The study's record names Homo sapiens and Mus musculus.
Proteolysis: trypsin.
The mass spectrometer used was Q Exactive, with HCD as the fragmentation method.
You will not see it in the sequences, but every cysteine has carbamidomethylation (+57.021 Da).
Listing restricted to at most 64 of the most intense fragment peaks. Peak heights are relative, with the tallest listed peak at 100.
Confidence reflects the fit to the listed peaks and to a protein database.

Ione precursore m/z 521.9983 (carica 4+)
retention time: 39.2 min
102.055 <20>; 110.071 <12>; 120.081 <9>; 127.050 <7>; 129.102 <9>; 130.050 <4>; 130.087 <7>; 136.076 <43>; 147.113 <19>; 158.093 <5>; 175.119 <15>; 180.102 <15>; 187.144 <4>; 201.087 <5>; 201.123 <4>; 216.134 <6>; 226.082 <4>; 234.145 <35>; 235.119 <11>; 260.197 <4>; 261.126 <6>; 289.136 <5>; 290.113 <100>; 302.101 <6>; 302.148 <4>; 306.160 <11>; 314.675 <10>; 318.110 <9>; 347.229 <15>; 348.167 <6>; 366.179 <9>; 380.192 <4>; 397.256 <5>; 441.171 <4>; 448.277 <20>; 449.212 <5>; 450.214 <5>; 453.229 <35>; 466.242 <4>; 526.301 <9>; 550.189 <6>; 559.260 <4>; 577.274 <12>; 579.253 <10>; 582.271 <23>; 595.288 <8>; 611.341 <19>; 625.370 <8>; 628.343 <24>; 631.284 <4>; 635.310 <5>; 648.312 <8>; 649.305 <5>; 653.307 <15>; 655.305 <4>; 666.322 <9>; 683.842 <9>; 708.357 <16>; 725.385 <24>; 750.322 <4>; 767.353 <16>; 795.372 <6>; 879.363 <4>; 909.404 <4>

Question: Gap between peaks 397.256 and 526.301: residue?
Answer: The difference is 129.045, which corresponds to glutamate (E), residue mass 129.043.

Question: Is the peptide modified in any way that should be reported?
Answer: Yes, namely oxidation on M2.

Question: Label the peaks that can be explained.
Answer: imm. Y = 136.076; imm. E = 102.055; y1 = 147.113; imm. H = 110.071; y4 = 526.301; y1-18 = 129.102; y11^2+ = 683.842; y5 = 625.370; y1-17 = 130.087; b2 = 261.126; y3 = 397.256; y10^2+ = 635.310; b6-64 = 655.305; y2 = 260.197

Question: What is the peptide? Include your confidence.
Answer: IM[Oxidation]QNTDPHSQEYVEHLK
Reliability: 0.99
Looks chimeric with: EVHTQAENAEFMR, 3+, precursor 521.24. Ions: y1 = 175.119; y2 = 306.160; b3 = 366.179; y3 = 453.229; y4 = 582.271; y5 = 653.307; b6 = 666.322; y6 = 767.353; b8 = 909.404